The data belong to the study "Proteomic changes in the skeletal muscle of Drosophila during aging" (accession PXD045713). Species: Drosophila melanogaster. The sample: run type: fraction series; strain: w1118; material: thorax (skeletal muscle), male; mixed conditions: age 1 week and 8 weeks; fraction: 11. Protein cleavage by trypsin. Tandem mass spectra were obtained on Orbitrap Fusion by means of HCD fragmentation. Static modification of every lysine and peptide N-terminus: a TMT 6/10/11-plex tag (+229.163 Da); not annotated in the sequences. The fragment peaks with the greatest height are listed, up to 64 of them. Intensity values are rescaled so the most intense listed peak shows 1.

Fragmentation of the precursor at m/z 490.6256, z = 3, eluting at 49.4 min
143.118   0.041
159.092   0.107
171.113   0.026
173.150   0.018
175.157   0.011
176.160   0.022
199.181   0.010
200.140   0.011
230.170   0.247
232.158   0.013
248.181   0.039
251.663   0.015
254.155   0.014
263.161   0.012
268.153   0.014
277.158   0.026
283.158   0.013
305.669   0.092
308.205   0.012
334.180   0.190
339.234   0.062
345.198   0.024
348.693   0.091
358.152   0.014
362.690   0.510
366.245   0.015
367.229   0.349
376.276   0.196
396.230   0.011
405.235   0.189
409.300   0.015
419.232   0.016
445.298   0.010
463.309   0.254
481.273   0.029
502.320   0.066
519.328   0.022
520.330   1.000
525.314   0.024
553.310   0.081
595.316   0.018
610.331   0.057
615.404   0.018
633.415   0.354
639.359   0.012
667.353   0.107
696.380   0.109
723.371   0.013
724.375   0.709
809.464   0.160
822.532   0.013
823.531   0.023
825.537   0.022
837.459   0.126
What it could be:
1) HWGGGILGSK (prob. 99%)
Formula: C62[13C]8H110N16[15N]2O16 | Error: -0.4 ppm | Backbone bonds with an ion: 9 of 9 | Organism: Drosophila melanogaster | Residues whose order the peaks leave open: none
Matched peaks: 376.28: y_1, 463.31: y_2, 232.16: y_2++, 520.33: y_3, 633.42: y_4, 367.23: b_1, 553.31: b_2, 277.16: b_2++, 610.33: b_3, 305.67: b_3++, 667.35: b_4, 334.18: b_4++, 724.38: b_5, 362.69: b_5++, 837.46: b_6, 419.23: b_6++, 445.30: y_2-H2O, 502.32: y_3-H2O, 251.66: y_3-H2O++, 615.40: y_4-H2O, 308.21: y_4-H2O++, 268.15: b_2-H2O++, 339.23: a_1, 525.31: a_2, 639.36: a_4, 696.38: a_5, 809.46: a_6, 143.12: int GI-CO, 171.11: int GI, 358.15: int WGGG, 159.09: imm W, 230.17: tag ion